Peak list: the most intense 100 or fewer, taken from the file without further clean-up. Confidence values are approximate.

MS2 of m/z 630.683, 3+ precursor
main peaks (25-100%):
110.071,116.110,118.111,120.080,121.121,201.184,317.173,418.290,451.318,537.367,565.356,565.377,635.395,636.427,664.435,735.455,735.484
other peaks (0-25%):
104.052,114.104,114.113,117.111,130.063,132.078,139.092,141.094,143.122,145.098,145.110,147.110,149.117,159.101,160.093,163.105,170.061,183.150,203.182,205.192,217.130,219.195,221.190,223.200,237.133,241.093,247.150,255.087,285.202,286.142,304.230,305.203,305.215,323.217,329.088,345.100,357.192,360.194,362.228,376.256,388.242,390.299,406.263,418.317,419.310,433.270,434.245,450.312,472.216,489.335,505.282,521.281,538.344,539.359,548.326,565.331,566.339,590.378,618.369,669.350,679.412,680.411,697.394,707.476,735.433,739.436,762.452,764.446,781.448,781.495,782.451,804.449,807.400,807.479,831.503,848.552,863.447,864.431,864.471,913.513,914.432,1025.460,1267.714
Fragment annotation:
- y1 +K(+304.21), 451.32
- y2 +D, 566.34
- y3 +M, 697.39
- y5 +GC(+57.02), 914.43
- b1 +(+304.21)-L, 418.29
- b2 +F, 565.36
- b3 +V, 664.44
- b4 +A, 735.48
- b5 +L, 848.55
- y2-18, 548.33
- y6-17, 1025.46
- a1, 390.30
- a2, 537.37
- a3, 636.43
- a4, 707.48
- imm. M, 104.05
- tag reporter, 114.10
- tag reporter, 114.11
- tag reporter, 116.11
- tag reporter, 117.11
- tag reporter, 118.11
- tag reporter, 121.12
Peptide call: (+304.21)-LFVALQGC(+57.02)MDK(+304.21) (prob. 0.99)
Calculated mass: 1889.0364 Da
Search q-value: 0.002
Measured neutral mass: 1889.027 Da

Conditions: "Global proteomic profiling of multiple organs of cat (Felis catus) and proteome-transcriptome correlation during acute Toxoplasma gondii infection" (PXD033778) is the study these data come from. The sample was taken from Felis catus. Sample conditions: time: 7 days post-infection. The peptides come from proteins digested with trypsin. Note that the instrument was TripleTOF 5600.